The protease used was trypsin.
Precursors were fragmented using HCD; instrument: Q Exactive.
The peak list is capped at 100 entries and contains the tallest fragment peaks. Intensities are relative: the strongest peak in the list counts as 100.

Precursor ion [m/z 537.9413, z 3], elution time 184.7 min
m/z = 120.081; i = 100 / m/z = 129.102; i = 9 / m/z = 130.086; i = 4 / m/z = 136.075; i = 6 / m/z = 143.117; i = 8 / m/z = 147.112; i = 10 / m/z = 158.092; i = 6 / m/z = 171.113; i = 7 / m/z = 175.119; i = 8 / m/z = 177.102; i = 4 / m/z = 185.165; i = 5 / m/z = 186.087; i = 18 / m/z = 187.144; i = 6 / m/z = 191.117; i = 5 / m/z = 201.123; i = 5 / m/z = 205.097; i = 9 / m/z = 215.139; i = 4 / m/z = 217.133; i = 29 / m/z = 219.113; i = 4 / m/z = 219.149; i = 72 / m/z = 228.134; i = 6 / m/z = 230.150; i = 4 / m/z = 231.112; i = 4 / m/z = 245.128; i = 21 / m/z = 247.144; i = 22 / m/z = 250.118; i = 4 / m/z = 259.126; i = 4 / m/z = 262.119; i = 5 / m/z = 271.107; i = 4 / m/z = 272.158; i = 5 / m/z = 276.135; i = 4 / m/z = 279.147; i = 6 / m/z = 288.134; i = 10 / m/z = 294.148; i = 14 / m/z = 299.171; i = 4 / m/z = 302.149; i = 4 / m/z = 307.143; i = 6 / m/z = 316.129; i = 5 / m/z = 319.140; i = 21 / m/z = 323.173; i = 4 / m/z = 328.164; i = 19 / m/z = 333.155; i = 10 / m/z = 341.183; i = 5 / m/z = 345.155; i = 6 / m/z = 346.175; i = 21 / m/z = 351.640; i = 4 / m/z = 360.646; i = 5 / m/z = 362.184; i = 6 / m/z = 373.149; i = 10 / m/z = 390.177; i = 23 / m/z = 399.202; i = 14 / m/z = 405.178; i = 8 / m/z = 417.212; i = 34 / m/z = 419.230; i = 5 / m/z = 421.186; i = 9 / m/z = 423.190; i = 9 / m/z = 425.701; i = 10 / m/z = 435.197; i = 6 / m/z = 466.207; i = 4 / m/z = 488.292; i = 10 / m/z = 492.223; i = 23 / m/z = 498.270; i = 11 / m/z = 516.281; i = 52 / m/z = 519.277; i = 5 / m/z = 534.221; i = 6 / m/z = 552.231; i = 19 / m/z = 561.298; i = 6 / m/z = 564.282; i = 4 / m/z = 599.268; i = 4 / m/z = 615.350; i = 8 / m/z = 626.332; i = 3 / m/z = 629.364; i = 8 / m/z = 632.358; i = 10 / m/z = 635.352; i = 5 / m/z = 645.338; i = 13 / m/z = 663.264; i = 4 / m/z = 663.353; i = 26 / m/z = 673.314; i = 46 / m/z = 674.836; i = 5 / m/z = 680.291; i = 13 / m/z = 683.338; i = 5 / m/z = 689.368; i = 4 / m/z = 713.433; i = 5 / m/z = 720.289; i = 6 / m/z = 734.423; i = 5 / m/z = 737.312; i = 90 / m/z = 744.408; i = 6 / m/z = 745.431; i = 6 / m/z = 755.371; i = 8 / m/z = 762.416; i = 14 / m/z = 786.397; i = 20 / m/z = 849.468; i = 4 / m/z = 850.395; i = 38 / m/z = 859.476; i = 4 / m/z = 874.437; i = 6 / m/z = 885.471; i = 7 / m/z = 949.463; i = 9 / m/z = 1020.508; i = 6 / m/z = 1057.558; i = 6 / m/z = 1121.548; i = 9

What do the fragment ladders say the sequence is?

The neutral mass of the precursor (m/z 537.9413, 3+) is 1610.802 Da.

Reading the y ions from the C-terminus, with water plus a proton (19.018) as the start:
y1 147.112: +128.094 = K
y2 294.148: +147.036 = M(+15.99)
y3 423.190: +129.042 = E
y4 552.231: +129.041 = E
y5 680.291: +128.060 = Q
y6 737.312: +57.021 = G
y7 850.395: +113.083 = L/I
y8 949.463: +99.068 = V
y9 1020.508: +71.045 = A
y10 1121.548: +101.040 = T
From the final y ion to the whole peptide (MH+): 490.26 = a gap that this step does not resolve

The b series goes from the N-terminus, and its starting value is a proton (1.007):
b2 247.144: +246.137 = a gap consistent with F + V
b ion 663.353: +416.209 = a gap that this step does not resolve
b ion 762.416: +99.063 = V

Between the cleavages of b 247.144 and y 1121.548, by the precursor mass: 244.12 = a gap consistent with F + P, or L/I + M

Reading, N- to C-terminus: [246.137 Da][244.12 Da]TAVLGQEEM[+15.9949]K (unresolved stretches are given as masses). Any L could be I.

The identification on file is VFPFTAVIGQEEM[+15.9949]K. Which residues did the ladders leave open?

The gap of 246.137 is VF, calculated 246.137.
The gap of 244.12 is PF, calculated 244.121.
Whole peptide: calculated 1610.801 Da, measured 1610.802.

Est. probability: 99%
Assigned peaks: y1 147.112, y2 294.148, y3 423.190, y4 552.231, y5 680.291, y6 737.312, y7 850.395, y7^2 425.701, y8 949.463, y9 1020.508, y10 1121.548, y12^2 683.338, b2 247.144, b6 663.353, b7 762.416, y1-H2O 129.102, y1-NH3 130.086, y2-CH4SO 230.150, y2-H2O 276.135, y3-H2O 405.178, y4-H2O 534.221, y5-NH3 663.264, y6-CH4SO 673.314, y6-NH3 720.289, y6-NH3^2 360.646, y7-CH4SO 786.397, y8-CH4SO 885.471, b6-H2O 645.338, b7-H2O 744.408, a2 219.149, a6 635.352, a7 734.423, AV-CO internal 143.117, GQ-CO internal 158.092, AV internal 171.113, GQ internal 186.087, FP-CO internal 217.133, FP internal 245.128, TAV internal 272.158, IGQ internal 299.171, PFT-H2O internal 328.164, PFT internal 346.175, PFTA internal 417.212, FTAV internal 419.230, PFTAV internal 516.281, PFTAVI internal 629.364, imm. F 120.081